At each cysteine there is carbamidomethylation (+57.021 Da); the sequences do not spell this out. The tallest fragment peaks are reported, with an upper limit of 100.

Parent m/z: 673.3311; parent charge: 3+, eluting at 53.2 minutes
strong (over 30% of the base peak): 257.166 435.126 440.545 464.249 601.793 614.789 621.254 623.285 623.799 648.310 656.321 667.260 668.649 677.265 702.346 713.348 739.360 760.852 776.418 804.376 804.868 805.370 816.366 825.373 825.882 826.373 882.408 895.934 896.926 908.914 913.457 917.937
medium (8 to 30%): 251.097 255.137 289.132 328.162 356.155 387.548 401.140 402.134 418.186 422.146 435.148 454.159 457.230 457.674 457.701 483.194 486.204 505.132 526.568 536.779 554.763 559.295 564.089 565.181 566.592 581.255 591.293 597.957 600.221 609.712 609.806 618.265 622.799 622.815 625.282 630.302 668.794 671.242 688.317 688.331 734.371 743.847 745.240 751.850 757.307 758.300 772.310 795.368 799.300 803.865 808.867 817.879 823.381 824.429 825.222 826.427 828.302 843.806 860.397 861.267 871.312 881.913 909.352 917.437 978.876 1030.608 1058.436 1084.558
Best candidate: ALAIEEFCK(carb)SLGHACIR (good)
PTMs: carbamylation on K9
Matched intensity: 22%
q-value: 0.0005
Measured neutral mass: 2016.971 Da
Stretches of unproven order: A1-L2, E6-F7, H13-R17
Peak labels:
y_8	913.457
y_6	713.348
y_15-NH3^2	908.914
y_13^2 M+1	825.882
y_5	656.321
y_13-H2O^2	816.366
y_15^2 M+1	917.937
y_13^2	825.373
y_12^2	760.852
y_8^2	457.230
y_9	1084.558
y_14^2	881.913
y_10^2	622.799
y_7	826.427
y_12-H2O^2	751.850
y_15^2	917.437

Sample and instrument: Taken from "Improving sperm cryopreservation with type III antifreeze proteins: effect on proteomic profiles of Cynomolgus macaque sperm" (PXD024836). Sample conditions: organism: Macaca fascicularis; material: sperm. Digest: trypsin. The instrument in this experiment was timsTOF Pro.